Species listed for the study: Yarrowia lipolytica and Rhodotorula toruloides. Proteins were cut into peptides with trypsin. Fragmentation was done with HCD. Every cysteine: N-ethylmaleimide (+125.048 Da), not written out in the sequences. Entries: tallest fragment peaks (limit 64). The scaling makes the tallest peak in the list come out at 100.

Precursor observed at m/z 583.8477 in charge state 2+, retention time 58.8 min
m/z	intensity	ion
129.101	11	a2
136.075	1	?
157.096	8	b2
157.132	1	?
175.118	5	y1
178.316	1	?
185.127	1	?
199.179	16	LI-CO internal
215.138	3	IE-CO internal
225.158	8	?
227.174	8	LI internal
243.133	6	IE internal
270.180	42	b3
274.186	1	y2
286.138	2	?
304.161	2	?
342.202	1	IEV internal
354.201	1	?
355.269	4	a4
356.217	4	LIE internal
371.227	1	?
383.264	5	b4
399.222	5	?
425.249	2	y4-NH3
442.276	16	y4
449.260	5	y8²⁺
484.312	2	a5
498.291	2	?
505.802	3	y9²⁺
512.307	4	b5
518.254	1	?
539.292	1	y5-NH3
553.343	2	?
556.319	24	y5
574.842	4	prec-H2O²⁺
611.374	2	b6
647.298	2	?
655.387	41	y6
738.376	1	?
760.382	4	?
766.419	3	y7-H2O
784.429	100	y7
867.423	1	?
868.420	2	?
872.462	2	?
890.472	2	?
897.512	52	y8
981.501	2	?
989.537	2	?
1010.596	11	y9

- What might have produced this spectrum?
  GVLIEVNPAVR [99%]
Apparently also in the isolation window: RPSVLYSSVLEVDER, charge 3, m/z 583.64; its peaks: y2 (304.161) | y4 (518.254) | b5 (553.343) | y5 (647.298) | y6 (760.382) | b8 (890.472) | b9 (989.537)